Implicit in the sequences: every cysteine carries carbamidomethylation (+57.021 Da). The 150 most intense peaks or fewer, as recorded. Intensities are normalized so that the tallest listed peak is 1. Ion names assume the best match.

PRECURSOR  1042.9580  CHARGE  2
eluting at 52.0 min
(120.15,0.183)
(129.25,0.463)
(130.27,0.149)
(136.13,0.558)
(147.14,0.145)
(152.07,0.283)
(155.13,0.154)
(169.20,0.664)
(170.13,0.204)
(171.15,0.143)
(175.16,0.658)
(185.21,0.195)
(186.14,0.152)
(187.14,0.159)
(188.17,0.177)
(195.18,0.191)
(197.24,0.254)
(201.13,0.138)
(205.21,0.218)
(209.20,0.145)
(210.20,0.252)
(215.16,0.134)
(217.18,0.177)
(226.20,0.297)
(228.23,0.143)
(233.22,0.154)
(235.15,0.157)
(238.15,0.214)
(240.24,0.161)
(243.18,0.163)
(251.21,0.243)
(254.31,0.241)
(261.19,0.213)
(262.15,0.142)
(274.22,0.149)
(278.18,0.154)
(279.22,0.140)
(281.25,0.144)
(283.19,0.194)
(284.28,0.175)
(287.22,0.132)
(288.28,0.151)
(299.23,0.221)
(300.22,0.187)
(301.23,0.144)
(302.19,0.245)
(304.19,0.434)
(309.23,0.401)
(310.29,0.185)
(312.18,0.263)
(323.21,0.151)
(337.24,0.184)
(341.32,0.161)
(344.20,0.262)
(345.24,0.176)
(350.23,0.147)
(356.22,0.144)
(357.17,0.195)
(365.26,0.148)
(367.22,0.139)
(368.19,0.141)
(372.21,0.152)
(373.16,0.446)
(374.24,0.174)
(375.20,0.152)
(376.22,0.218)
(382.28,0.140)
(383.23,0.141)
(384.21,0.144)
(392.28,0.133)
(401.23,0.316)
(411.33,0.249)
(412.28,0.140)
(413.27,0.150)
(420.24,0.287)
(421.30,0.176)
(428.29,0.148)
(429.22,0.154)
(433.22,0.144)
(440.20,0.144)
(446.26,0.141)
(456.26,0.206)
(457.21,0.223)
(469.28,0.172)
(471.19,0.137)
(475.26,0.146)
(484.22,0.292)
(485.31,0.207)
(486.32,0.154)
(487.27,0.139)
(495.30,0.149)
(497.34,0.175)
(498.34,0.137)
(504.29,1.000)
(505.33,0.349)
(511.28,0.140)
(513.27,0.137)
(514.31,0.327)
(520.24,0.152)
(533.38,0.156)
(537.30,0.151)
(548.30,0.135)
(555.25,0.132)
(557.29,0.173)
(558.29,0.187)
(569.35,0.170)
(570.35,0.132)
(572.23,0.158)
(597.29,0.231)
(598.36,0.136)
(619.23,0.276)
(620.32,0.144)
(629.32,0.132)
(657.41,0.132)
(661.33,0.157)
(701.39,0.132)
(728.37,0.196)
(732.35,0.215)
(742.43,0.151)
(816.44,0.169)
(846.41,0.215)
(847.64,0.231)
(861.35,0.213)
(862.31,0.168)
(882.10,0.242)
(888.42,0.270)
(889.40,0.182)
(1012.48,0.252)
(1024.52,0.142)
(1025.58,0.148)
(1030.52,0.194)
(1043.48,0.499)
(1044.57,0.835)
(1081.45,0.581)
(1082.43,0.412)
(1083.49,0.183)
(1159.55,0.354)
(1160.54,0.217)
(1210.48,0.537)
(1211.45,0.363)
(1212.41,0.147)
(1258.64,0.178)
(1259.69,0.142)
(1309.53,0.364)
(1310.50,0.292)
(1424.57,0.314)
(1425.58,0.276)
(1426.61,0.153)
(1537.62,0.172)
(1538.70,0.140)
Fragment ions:
- 136.13: immonium Y
- 175.16: y1
- 187.14: b2-H2O
- 205.21: b2
- 302.19: b3
- 304.19: y2
- 373.16: a4
- 383.23: b4-H2O
- 401.23: b4
- 433.22: y3
- 504.29: y4
- 505.33: y4 M+1
- 520.24: a5
- 548.30: b5
- 619.23: y5
- 620.32: y5 M+1
- 661.33: b6
- 732.35: y6
- 861.35: y7
- 1024.52: y8
- 1081.45: y9
- 1082.43: y9 M+1
- 1210.48: y10
- 1211.45: y10 M+1
- 1309.53: y11
- 1310.50: y11 M+1
- 1424.57: y12
- 1425.58: y12 M+1
- 1537.62: y13
- 1538.70: y13 M+1
Match: M[Oxidation]GPVM[Oxidation]LDVEGYELDAEER (near certain, 99%)
PTMs: oxidation on M1 and oxidation on M5 | Theoretical neutral mass: 2083.9078 Da | Error: -3.1 ppm | Matched intensity: 29% | Species: Escherichia coli | Precursor neutral mass: 2083.901 Da | Residues the ladder does not order: M1-G2

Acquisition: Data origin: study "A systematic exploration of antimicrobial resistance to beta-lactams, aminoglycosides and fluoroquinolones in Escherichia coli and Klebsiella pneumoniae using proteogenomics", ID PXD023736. This one is from Escherichia coli. Sample conditions: material: cell pellet; medium: Mueller-Hinton II broth; time: overnight culture. Protein cleavage by trypsin. MS/MS on Orbitrap Fusion Lumos, fragmentation by HCD. Fragment m/z values are accurate only to about 0.5.